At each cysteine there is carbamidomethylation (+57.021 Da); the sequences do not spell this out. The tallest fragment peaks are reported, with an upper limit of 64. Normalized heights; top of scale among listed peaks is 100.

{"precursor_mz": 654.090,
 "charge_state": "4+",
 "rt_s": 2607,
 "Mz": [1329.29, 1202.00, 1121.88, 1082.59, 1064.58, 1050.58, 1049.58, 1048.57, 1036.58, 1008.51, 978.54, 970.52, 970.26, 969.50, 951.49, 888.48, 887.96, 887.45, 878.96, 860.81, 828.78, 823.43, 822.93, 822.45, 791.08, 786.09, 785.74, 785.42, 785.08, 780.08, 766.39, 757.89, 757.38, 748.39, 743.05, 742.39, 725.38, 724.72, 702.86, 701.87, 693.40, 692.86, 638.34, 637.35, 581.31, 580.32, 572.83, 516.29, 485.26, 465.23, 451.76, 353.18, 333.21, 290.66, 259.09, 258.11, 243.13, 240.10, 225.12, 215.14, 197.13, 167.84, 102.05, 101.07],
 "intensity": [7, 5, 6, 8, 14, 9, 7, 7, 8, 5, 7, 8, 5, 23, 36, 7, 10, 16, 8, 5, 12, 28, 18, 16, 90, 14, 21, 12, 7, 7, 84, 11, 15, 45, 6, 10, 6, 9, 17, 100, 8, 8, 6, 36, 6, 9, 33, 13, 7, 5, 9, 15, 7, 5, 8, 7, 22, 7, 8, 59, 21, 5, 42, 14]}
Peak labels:
451.76: y8^2+
516.29: y9^2+
572.83: y10^2+
637.35: y11^2+
701.87: y12^2+
766.39: y13^2+
822.93: y14^2+
887.45: y15^2+
1008.51: y17^2+
724.72: y18^3+
748.39: y19^3+
791.08: y20^3+
828.78: y21^3+
243.13: b2
969.50: b8
485.26: b8^2+
1082.59: b9
692.86: y12-H2O^2+
757.38: y13-H2O^2+
225.12: b2-H2O
353.18: b3-H2O
580.32: b5-H2O
581.31: b5-NH3
290.66: b5-H2O^2+
693.40: b6-H2O
822.45: b7-H2O
823.43: b7-NH3
951.49: b8-H2O
1064.58: b9-H2O
102.05: a1
215.14: a2
259.09: EE internal
101.07: Imm-Q
Hits:
#1 ELQARIEELEEEIEAERATRAK | 0.99
PTMs: none | Theoretical neutral mass: 2612.3406 Da | Share of listed intensity explained: 75% | Bonds covered: 13 of 21 | Source protein: Myosin-3 (MYH3, P11055) | Taxon: Homo sapiens

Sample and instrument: Species sampled: Homo sapiens. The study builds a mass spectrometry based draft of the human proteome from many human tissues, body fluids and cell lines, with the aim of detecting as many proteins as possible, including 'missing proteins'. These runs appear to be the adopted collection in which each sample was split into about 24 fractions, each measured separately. Proteins were subjected to digestion with trypsin. The data were collected using HCD fragmentation.